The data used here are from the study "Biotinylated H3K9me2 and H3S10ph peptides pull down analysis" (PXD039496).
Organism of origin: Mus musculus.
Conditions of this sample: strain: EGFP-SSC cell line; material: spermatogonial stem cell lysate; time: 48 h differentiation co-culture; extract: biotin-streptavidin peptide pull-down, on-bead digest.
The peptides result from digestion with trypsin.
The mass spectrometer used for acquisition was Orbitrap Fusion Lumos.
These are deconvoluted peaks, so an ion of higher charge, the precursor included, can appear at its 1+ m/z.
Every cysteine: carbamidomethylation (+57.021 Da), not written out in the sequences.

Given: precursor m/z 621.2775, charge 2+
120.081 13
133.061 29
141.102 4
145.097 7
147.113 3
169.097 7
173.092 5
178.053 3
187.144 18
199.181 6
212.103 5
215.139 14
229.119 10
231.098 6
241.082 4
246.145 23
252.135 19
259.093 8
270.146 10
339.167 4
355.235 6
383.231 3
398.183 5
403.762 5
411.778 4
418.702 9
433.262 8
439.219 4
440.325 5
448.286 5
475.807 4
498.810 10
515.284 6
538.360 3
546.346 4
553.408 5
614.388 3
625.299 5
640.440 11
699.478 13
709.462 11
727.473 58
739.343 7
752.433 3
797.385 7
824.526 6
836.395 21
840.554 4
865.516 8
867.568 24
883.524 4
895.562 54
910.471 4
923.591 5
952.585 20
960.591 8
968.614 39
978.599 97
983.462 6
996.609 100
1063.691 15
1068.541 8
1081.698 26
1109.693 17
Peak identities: [(120.08, "imm. F"), (147.11, "y1"), (231.10, "a2"), (241.08, "b2-H2O"), (259.09, "b2"), (418.70, "y6^2+"), (439.22, "y3"), (625.30, "y4"), (739.34, "y5"), (836.40, "y6"), (983.46, "y7")]
Best candidate: EEFPNWYEK
Match confidence: 0.90
Chemical formula: C59H76N12O18
Calculated monoisotopic mass: 1240.5401 Da
Cleavages seen: 6 of 8
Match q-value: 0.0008
From protein: Tyrosine-protein kinase BAZ1B (Baz1b, Q9Z277)
Position in protein: 78-86
Measured neutral mass: 1240.540 Da